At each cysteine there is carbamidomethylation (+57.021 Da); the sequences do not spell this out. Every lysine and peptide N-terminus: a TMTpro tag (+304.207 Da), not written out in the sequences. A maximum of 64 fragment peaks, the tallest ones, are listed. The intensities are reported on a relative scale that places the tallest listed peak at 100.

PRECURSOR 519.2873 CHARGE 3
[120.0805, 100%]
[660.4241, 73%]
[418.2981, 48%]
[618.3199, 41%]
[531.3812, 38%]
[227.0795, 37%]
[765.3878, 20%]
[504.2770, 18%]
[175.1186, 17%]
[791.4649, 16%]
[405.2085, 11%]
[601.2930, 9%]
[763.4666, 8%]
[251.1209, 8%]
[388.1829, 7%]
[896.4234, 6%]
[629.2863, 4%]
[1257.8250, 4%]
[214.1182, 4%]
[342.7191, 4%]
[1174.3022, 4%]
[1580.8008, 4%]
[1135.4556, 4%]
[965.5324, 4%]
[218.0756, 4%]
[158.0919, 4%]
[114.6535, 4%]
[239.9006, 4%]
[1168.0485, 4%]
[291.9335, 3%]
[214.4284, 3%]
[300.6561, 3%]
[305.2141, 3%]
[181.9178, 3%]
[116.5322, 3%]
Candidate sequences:
1. ILEMFNVTER [0.99]
PTMs: only the fixed ones | Elemental formula: C63[13C]7H115N15[15N]2O20S | Calculated mass: 1554.8401 Da | Explained intensity: 81% | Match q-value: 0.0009 | Neutral mass: 1554.840 Da | Order not fixed by the main ion series: T8-E9
Interpreted peaks:
imm(F)	120.0805
y(1)-NH3	158.0919
y(1)	175.1186
int(NV)	214.1182
y(5)-H2O(2+)	300.6561
cleaved tag	305.2141
y(3)-NH3	388.1829
y(3)	405.2085
b(1)	418.2981
y(4)	504.2770
b(2)	531.3812
y(5)-NH3	601.2930
y(5)	618.3199
b(3)	660.4241
a(4)	763.4666
y(6)	765.3878
b(4)	791.4649
y(7)	896.4234

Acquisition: The peptides come from proteins digested with trypsin. Acquisition was done on Orbitrap Exploris 480. Note that fragments of known charge are reported as if singly charged.